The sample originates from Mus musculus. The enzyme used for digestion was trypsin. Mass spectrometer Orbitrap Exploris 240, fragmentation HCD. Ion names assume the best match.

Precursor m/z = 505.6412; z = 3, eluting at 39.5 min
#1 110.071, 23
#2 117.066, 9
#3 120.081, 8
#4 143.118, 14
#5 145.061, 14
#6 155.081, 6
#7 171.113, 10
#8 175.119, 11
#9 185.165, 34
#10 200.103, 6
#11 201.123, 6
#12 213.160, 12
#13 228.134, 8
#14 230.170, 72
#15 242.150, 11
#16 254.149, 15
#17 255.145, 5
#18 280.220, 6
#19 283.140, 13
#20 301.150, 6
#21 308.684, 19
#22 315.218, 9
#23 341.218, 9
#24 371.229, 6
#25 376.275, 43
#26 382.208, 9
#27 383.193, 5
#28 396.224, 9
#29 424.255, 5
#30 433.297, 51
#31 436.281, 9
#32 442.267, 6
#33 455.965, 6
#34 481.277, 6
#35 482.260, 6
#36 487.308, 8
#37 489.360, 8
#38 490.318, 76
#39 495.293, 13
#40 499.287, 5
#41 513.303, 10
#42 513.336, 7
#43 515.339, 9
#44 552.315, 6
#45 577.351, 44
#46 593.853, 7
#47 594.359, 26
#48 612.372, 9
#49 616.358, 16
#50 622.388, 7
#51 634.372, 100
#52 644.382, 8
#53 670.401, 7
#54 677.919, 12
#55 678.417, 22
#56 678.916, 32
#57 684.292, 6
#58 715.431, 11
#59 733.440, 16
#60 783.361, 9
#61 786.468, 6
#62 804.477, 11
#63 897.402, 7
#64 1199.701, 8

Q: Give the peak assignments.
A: 117.066 int. GS-CO, 143.118 int. VA-CO, 145.061 int. GS, 171.113 int. VA, 185.165 a2, 200.103 int. QA, 201.123 int. TV, 213.160 b2, 228.134 int. AVG, 230.170 intact tag, 242.150 int. LQ, 283.140 int. QAT-H2O, 301.150 int. QAT, 308.684 y5-H2O++, 341.218 b3, 371.229 int. ATVV, 376.275 y1, 433.297 y2, 490.318 y3, 495.293 b5-H2O, 513.303 b5, 577.351 y4, 594.359 b6-H2O, 612.372 b6, 616.358 y5-H2O, 634.372 y5, 715.431 y6-H2O, 733.440 y6, 786.468 y7-H2O, 804.477 y7

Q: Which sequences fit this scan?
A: VLQATVVAVGSGGK[TMT6plex]
ID confidence: 0.98

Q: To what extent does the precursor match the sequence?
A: With a calculated m/z of 505.6416, the error comes to -0.9 ppm.

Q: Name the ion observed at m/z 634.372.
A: m/z 634.372 is due to y5, that is, the last 5 residues (GSGGK), charge 1+.